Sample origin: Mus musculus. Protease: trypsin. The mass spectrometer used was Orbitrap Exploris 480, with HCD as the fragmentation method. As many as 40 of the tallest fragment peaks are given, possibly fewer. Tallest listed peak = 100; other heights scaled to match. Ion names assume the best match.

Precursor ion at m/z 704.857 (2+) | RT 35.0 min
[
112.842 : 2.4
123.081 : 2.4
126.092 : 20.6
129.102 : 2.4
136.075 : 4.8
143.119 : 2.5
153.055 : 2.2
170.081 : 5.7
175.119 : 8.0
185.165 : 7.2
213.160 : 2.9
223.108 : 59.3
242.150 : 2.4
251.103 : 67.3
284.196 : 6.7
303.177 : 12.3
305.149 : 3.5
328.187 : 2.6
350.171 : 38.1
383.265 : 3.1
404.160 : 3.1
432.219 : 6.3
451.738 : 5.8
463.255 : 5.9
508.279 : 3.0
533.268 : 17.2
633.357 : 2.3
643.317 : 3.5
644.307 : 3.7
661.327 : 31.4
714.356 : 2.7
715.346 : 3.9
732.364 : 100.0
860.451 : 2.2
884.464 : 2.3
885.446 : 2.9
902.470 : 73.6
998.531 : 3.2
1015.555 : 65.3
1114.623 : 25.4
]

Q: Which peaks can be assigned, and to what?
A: 732.364: y7; 251.103: b2; 223.108: a2; 350.171: b3; 661.327: y6; 533.268: y5; 303.177: y3; 175.119: y1; 185.165: int VL-CO; 432.219: y4; 463.255: b4; 136.075: Y immonium; 643.317: y6-H2O; 213.160: int VL; 714.356: y7-H2O; 328.187: int LK[+86.0004]

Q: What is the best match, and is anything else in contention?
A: SYVLK[+86.0004]AQTEGAR
Estimated confidence: very high, 99%

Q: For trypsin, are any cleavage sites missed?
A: None.

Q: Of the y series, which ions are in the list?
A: y1, y3, y4, y5, y6 and y7.

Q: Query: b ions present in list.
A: b2, b3 and b4.